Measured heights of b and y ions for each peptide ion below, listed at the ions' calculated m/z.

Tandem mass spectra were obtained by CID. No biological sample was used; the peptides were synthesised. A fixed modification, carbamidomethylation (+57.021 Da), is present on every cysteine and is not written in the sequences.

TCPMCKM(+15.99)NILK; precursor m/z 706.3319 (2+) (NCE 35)
260.197;2% "y2+",
262.086;7% "b2+",
317.683;1% "y5++",
359.138;1% "b3+",
373.281;1% "y3+",
461.746;1% "y7++",
463.174;1% "b7++",
487.324;1% "y4+",
490.179;2% "b4+",
520.195;1% "b8++",
527.266;2% "y8++",
575.793;100% "y9++",
633.279;3% "b10++",
634.359;3% "y5+",
650.209;2% "b5+",
655.808;6% "y10++",
762.454;3% "y6+",
778.304;1% "b6+",
922.485;6% "y7+",
925.340;1% "b7+",
1039.383;1% "b8+",
1053.525;2% "y8+",
1150.578;36% "y9+",
1152.467;6% "b9+",
1265.551;4% "b10+"

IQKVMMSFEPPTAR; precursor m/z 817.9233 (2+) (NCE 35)
242.150;3% "b2+",
246.156;1% "y2+",
347.204;1% "y3+",
370.245;4% "b3+",
409.214;1% "y7++",
444.257;2% "y4+",
469.313;19% "b4+",
483.251;1% "b8++",
518.250;1% "y9++",
541.309;100% "y5+",
596.299;1% "b10++",
600.354;8% "b5+",
633.305;1% "y11++",
670.352;16% "y6+",
695.349;1% "b12++",
697.352;41% "y12++",
731.394;16% "b6+",
761.381;4% "y13++",
904.452;33% "y8+",
965.495;8% "b8+",
1035.493;23% "y9+",
1094.537;45% "b9+",
1166.533;42% "y10+",
1191.590;2% "b10+",
1265.602;20% "y11+",
1288.643;1% "b11+",
1389.691;1% "b12+",
1393.697;5% "y12+",
1460.728;3% "b13+"

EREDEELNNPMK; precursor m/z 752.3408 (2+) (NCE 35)
278.153;6% "y2+",
286.151;4% "b2+",
375.206;43% "y3+",
394.656;1% "b6++",
415.194;5% "b3+",
423.213;2% "y7++",
451.199;2% "b7++",
489.249;17% "y4+",
508.220;4% "b8++",
530.221;57% "b4+",
545.248;1% "y9++",
565.241;19% "b9++",
603.292;14% "y5+",
609.769;2% "y10++",
613.768;24% "b10++",
659.263;43% "b5+",
679.288;10% "b11++",
687.820;100% "y11++",
716.376;39% "y6+",
788.306;24% "b6+",
845.419;20% "y7+",
901.390;21% "b7+",
974.461;48% "y8+",
1015.433;29% "b8+",
1089.488;6% "y9+",
1129.476;86% "b9+",
1218.531;11% "y10+",
1226.528;4% "b10+",
1357.569;22% "b11+",
1374.632;1% "y11+"

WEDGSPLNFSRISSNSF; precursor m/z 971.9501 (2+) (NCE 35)
316.129;3% "b2+",
367.161;2% "y3+",
431.156;6% "b3+",
449.225;1% "y8++",
454.193;3% "y4+",
488.178;3% "b4+",
541.225;9% "y5+",
575.210;10% "b5+",
636.323;3% "y11++",
645.299;2% "b11++",
654.309;9% "y6+",
672.262;1% "b6+",
684.849;10% "y12++",
701.841;1% "b12++",
728.365;5% "y13++",
745.357;4% "b13++",
756.876;3% "y14++",
785.346;12% "b7+",
788.873;4% "b14++",
810.410;19% "y7+",
814.389;9% "y15++",
845.895;29% "b15++",
878.910;3% "y16++",
889.411;22% "b16++",
897.442;42% "y8+",
899.389;12% "b8+",
1044.511;32% "y9+",
1046.458;10% "b9+",
1133.490;4% "b10+",
1158.554;39% "y10+",
1271.638;7% "y11+",
1289.591;18% "b11+",
1368.691;100% "y12+",
1402.675;45% "b12+",
1455.723;8% "y13+",
1489.707;23% "b13+",
1512.744;12% "y14+",
1576.739;10% "b14+",
1627.771;14% "y15+",
1690.782;2% "b15+",
1756.814;1% "y16+"

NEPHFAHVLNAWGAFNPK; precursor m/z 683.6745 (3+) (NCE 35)
244.093;7% "b2+",
244.166;7% "y2+",
253.142;1% "y4++",
313.140;1% "b5++",
317.171;1% "y6++",
341.146;2% "b3+",
358.208;4% "y3+",
410.211;3% "y7++",
417.188;8% "b7++",
466.722;21% "b8++",
478.204;1% "b4+",
502.751;1% "y9++",
505.277;11% "y4+",
523.264;21% "b9++",
559.293;4% "y10++",
576.314;7% "y5+",
580.286;20% "b10++",
615.804;29% "b11++",
625.273;1% "b5+",
633.336;44% "y6+",
677.357;1% "y12++",
696.310;3% "b6+",
708.844;24% "b12++",
712.875;3% "y13++",
737.355;8% "b13++",
772.873;7% "b14++",
786.410;5% "y14++",
819.415;35% "y7+",
833.369;6% "b7+",
846.408;8% "b15++",
854.939;4% "y15++",
890.452;14% "y8+",
903.429;100% "b16++",
903.465;100% "y16++",
932.437;3% "b8+",
951.955;1% "b17++",
967.987;1% "y17++",
1004.495;19% "y9+",
1045.521;2% "b9+",
1117.579;7% "y10+",
1159.564;1% "b10+",
1216.647;1% "y11+",
1230.601;2% "b11+",
1353.706;1% "y12+",
1424.743;1% "y13+",
1571.812;1% "y14+"

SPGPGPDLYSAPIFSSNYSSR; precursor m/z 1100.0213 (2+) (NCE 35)
339.166;1% "b4+",
349.183;1% "y3+",
396.188;1% "b5+",
493.241;1% "b6+",
512.246;1% "y4+",
579.283;1% "y10++",
608.267;4% "b7+",
614.801;1% "y11++",
626.289;1% "y5+",
658.318;1% "y12++",
713.321;4% "y6+",
721.352;2% "b8+",
739.849;1% "y13++",
800.353;11% "y7+",
853.905;1% "y15++",
884.415;4% "b9+",
902.431;2% "y16++",
930.942;2% "y17++",
947.422;13% "y8+",
971.447;3% "b10+",
979.468;33% "y18++",
1007.979;100% "y19++",
1042.484;10% "b11+",
1056.505;11% "y20++",
1060.506;2% "y9+",
1139.537;2% "b12+",
1157.559;67% "y10+",
1228.596;21% "y11+",
1252.621;4% "b13+",
1315.628;35% "y12+",
1399.689;3% "b14+",
1478.691;27% "y13+",
1486.721;1% "b15+",
1573.753;1% "b16+",
1591.775;19% "y14+",
1687.796;1% "b17+",
1706.802;1% "y15+",
1803.855;7% "y16+",
1850.859;1% "b18+",
1860.876;3% "y17+",
1937.892;1% "b19+",
1957.929;2% "y18+"

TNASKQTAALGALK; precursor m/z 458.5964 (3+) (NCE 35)
147.113;1% "y1+",
216.098;22% "b2+",
251.173;2% "y5++",
251.635;2% "b5++",
260.197;1% "y2+",
287.135;10% "b3+",
315.664;1% "b6++",
322.211;2% "y7++",
331.234;2% "y3+",
366.188;5% "b7++",
372.734;4% "y8++",
374.167;2% "b4+",
388.255;35% "y4+",
401.706;15% "b8++",
437.225;7% "b9++",
493.767;5% "b10++",
500.811;2% "y10++",
501.340;20% "y5+",
502.262;8% "b5+",
522.278;1% "b11++",
544.327;24% "y11++",
557.796;2% "b12++",
572.377;49% "y6+",
579.846;100% "y12++",
614.338;2% "b13++",
630.321;3% "b6+",
636.867;10% "y13++",
643.414;9% "y7+",
731.368;2% "b7+",
744.461;3% "y8+",
802.405;2% "b8+",
872.520;1% "y9+",
873.442;3% "b9+",
986.527;1% "b10+",
1000.615;1% "y10+",
1114.585;1% "b12+"

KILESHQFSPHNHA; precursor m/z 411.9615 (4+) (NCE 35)
171.082;1% "y3++",
178.139;1% "b3++",
221.438;1% "y6+++",
227.114;5% "y2+",
236.806;1% "b6+++",
239.611;2% "y4++",
242.186;1% "b2+",
270.461;1% "y7+++",
279.492;1% "b7+++",
286.176;1% "b5++",
288.138;11% "y5++",
313.147;1% "y8+++",
341.157;10% "y3+",
354.706;7% "b6++",
357.526;1% "b9+++",
358.834;3% "y9+++",
387.844;100% "y10+++",
389.877;13% "b10+++",
405.188;4% "y7++",
418.735;2% "b7++",
430.859;2% "y11+++",
435.563;2% "b11+++",
469.217;78% "y8++",
473.577;1% "b12+++",
478.216;5% "y4+",
484.313;9% "b4+",
492.269;3% "b8++",
506.248;74% "y13+++",
519.264;22% "b13+++",
535.785;3% "b9++",
537.747;4% "y9++",
571.345;1% "b5+",
575.268;9% "y5+",
581.263;11% "y10++",
584.311;1% "b10++",
645.784;23% "y11++",
662.300;2% "y6+",
702.326;6% "y12++",
708.404;2% "b6+",
709.862;1% "b12++",
809.369;1% "y7+",
937.427;1% "y8+",
983.531;1% "b8+",
1070.563;1% "b9+",
1074.486;1% "y9+"

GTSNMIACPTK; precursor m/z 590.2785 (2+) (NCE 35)
246.108;13% "b3+",
248.160;10% "y2+",
345.186;42% "y6++",
345.213;42% "y3+",
360.151;9% "b4+",
491.192;47% "b5+",
505.244;95% "y4+",
511.244;39% "y9++",
561.768;28% "y10++",
576.281;100% "y5+",
604.276;14% "b6+",
675.313;28% "b7+",
689.365;66% "y6+",
820.406;18% "y7+",
835.344;31% "b8+",
932.396;6% "b9+",
934.448;17% "y8+",
1021.481;9% "y9+",
1033.444;28% "b10+"

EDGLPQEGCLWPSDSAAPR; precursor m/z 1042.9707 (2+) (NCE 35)
302.098;1% "b3+",
343.209;1% "y3+",
414.246;1% "y4+",
415.182;1% "b4+",
493.738;1% "y9++",
501.278;6% "y5+",
512.235;1% "b5+",
616.305;1% "y6+",
630.296;1% "y11++",
640.294;1% "b6+",
703.337;2% "y7+",
723.328;1% "y13++",
769.336;2% "b7+",
800.390;88% "y8+",
835.883;100% "y15++",
892.425;3% "y16++",
920.936;5% "y17++",
978.449;1% "y18++",
986.388;24% "b9+",
986.469;24% "y9+",
1099.472;11% "b10+",
1099.553;11% "y10+",
1259.584;3% "y11+",
1285.552;29% "b11+",
1316.605;10% "y12+",
1382.604;1% "b12+",
1445.648;4% "y13+",
1469.637;1% "b13+",
1573.706;1% "y14+",
1584.663;2% "b14+",
1670.759;7% "y15+",
1671.696;7% "b15+",
1742.733;1% "b16+",
1783.843;1% "y16+",
1813.770;4% "b17+",
1840.865;1% "y17+",
1910.823;1% "b18+"